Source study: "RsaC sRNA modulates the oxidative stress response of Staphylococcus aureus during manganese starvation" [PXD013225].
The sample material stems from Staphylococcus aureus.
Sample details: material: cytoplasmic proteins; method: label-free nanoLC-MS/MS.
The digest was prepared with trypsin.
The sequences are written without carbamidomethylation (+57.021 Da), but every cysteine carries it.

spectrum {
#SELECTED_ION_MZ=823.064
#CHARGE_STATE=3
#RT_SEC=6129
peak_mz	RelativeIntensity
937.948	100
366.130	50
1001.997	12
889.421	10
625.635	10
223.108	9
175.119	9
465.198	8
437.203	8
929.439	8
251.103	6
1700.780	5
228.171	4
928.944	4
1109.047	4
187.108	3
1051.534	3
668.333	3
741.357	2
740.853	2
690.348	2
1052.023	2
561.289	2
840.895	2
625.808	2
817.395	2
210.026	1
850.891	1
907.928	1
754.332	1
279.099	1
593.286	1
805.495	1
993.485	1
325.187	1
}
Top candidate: SYDVKPPAETEEQREAYLADR [99%]
Modifications: none | Backbone bonds with an ion: 10 of 20 | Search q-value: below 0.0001 | Organism: Staphylococcus aureus | Order not shown by the fragments: S1-Y2, A8-E9, T10-E11, Q13-D20
Labelled peaks: 175.119 = y1 | 223.108 = a2 | 228.171 = internal VK | 251.103 = b2 | 279.099 = internal YD | 366.130 = b3 | 437.203 = a4 | 465.198 = b4 | 561.289 = y9^2 | 625.808 = y10^2 | 690.348 = b6 | 740.853 = y12^2 | 741.357 = y12^2 M+1 | 817.395 = p-17^3 | 840.895 = y14^2 | 889.421 = y15^2 | 928.944 = y16-18^2 | 929.439 = y16-17^2 | 937.948 = y16^2 | 993.485 = y17-17^2 | 1001.997 = y17^2 | 1051.534 = y18^2 | 1109.047 = y19^2